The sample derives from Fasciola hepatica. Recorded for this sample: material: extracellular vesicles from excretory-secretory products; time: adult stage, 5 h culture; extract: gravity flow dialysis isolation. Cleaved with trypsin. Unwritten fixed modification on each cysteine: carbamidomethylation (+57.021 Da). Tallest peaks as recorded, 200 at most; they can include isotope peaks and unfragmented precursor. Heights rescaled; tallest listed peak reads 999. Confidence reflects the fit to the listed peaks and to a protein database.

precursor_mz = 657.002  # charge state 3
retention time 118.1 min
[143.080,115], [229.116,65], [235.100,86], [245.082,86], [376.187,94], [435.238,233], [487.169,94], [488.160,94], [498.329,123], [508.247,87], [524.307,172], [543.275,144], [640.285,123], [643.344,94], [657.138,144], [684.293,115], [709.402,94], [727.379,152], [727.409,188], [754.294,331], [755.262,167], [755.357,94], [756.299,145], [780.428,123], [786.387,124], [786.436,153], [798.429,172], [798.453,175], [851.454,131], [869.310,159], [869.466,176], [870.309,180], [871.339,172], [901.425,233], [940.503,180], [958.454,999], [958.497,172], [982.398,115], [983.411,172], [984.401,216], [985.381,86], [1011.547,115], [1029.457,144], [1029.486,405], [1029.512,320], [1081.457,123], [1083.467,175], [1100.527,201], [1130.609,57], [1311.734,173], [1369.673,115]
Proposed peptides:
1) ATEQLLAAAAAGDFDTYLK, fairly confident
PTMs: none | Theoretical neutral mass: 1967.9840 Da | Share of listed intensity explained: 40% | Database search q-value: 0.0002 | Protein: calcium/calmodulin-dependent protein kinase (D915_001189, A0A4E0RQI3) | Position in protein: 331-349 | Observed mass: 1967.984 Da | Order not fixed by the main ion series: A1-L5, L6-A7, F14-D15, T16-K19
Identified fragments: y4+ 524.307 | y6+ 786.387 | y7+ 901.425 | y8+ 958.454 | y9+ 1029.486 | y10+ 1100.527 | b5+ 543.275 | b7+ 727.409 | b8+ 798.429 | b9+ 869.466 | b10+ 940.503 | b11+ 1011.547 | b7-H2O+ 709.402 | b8-H2O+ 780.428 | b9-H2O+ 851.454